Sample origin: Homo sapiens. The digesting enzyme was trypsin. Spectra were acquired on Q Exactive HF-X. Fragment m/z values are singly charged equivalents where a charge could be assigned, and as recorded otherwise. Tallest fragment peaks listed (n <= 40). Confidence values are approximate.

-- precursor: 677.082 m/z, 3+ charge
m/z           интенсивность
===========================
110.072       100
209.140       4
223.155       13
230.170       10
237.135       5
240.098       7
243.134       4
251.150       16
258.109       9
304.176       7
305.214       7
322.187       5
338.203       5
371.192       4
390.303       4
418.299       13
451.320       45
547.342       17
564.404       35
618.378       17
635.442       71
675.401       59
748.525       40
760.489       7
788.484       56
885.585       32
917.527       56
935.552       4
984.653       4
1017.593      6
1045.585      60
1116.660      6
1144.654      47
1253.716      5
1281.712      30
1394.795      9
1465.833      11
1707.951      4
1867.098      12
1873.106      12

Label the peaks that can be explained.
451.320 → y1
564.404 → y2
635.442 → y3
748.525 → y4
885.585 → y5
984.653 → y6
418.299 → b1
547.342 → b2
618.378 → b3
675.401 → b4
788.484 → b5
917.527 → b6
1045.585 → b7
1144.654 → b8
1281.712 → b9
1394.795 → b10
1465.833 → b11
390.303 → a1
760.489 → a5
1017.593 → a7
1116.660 → a8
1253.716 → a9
209.140 → internal VH-CO
223.155 → internal HL-CO
237.135 → internal VH
240.098 → internal EQ-H2O
243.134 → internal LE
251.150 → internal HL
258.109 → internal EQ
322.187 → internal HLA
371.192 → internal LEQ
110.072 → imm. H
305.214 → tag ion

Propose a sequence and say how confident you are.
{"(+304.21)-LEAGLEQVHLALK(+304.21)": "99%"}

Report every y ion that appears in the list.
y1, y2, y3, y4, y5 and y6.

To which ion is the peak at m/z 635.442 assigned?
Identity of m/z 635.442: y3 - the last 3 residues (ALK), charge 1+.

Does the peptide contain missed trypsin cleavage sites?
No, none.